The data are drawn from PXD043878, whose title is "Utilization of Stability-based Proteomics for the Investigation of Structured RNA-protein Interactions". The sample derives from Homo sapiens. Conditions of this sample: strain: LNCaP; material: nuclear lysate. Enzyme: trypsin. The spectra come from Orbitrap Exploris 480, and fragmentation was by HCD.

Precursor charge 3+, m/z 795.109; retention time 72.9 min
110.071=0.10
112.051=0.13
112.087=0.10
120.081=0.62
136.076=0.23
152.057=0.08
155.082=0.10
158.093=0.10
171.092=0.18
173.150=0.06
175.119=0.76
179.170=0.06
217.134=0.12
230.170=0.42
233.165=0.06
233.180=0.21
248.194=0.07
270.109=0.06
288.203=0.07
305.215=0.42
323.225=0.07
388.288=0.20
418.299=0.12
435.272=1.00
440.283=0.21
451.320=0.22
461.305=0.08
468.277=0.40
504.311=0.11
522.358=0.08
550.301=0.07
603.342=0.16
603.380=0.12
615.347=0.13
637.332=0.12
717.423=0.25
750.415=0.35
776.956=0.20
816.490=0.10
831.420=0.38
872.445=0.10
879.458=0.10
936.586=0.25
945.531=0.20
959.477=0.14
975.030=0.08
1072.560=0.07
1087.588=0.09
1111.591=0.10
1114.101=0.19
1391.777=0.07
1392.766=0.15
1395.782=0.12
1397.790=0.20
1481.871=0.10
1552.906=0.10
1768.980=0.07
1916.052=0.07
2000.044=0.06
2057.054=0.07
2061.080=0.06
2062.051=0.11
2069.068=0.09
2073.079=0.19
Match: [TMTpro]-YFTDAGLK[TMTpro]ELSDFLR
Confidence: firm
Modifications: a TMTpro tag on the N-terminus and a TMTpro tag on K8
Molecular formula: C98[13C]14H173N21[15N]4O31
Calculated monoisotopic mass: 2382.3080 Da
Intensity explained: 53%
Bonds covered: 13 of 14
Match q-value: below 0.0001
Protein's organism: Homo sapiens
Precursor neutral mass: 2382.305 Da
Residues whose order the peaks leave open: T3-D4
Assignments: y_3 435.272, y_1 175.119, immonium F 120.081, tag ion 305.215, b_1 468.277, b_4 831.420, y_6 750.415, immonium Y 136.076, a_1 440.283, y_11^2+ 776.956, b_6 959.477, b_2 615.347, y_5 637.332, y_1-NH3 158.093, y_10 1481.871, y_11 1552.906, y_7 879.458, immonium R-NH3 112.087, b_12^2+ 975.030, b_7 1072.560, y_2 288.203, y_4 550.301, y_13 1768.980, y_14 1916.052